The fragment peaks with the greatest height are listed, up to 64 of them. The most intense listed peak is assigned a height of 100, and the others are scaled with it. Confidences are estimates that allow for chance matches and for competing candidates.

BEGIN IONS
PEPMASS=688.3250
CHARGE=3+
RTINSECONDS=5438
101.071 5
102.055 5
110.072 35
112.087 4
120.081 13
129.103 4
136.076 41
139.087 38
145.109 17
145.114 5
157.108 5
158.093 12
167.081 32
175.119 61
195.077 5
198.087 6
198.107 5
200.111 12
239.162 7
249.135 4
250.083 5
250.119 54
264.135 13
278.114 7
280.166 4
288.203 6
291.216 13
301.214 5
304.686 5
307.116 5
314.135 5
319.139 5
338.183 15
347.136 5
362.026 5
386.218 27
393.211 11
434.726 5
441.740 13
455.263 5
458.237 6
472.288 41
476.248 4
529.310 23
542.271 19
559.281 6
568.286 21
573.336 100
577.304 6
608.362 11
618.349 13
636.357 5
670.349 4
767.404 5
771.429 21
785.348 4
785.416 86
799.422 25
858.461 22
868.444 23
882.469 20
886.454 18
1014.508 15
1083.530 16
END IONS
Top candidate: [+144.1021]-RFSTYSQS[+79.9663]PPDTPSLR
Confidence: 90%
Mass error: -5.4 ppm
Share of listed intensity explained: 63%
Taxon: Mus musculus
Neutral mass: 2061.953 Da
Order not shown by the fragments: F2-T4, P10-D11, P13-S14
Fragment ions:
- y5, 573.336
- y7, 785.416
- y1, 175.119
- y4, 472.288
- immonium Y, 136.076
- b5, 799.422
- b6-H2O, 868.444
- a6, 858.461
- a5, 771.429
- y8, 882.469
- b8-H3PO4^2+, 542.271
- b6, 886.454
- cleaved tag, 145.109
- b8-H3PO4, 1083.530
- b7, 1014.508
- immonium F, 120.081
- b4-H2O, 618.349
- y8^2+, 441.740
- y1-NH3, 158.093
- y7^2+, 393.211
- a4, 608.362
- y2, 288.203
- b6-H2O^2+, 434.726
- b4, 636.357
- immonium Q, 101.071
- b1, 301.214
- y1-H2O, 157.108
- y4-NH3, 455.263
- internal PDT, 314.135
- y7-H2O, 767.404
- y6-H2O, 670.349
- immonium R-NH3, 112.087
- y9-H3PO4^2+, 476.248

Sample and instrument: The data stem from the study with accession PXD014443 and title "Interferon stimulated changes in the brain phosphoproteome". Sampled organism(s): Mus musculus. Conditions of this sample: material: primary astrocytes; extract: singly phosphorylated peptides; fraction: 2. Protein digestion was performed with trypsin. Measured on Q Exactive.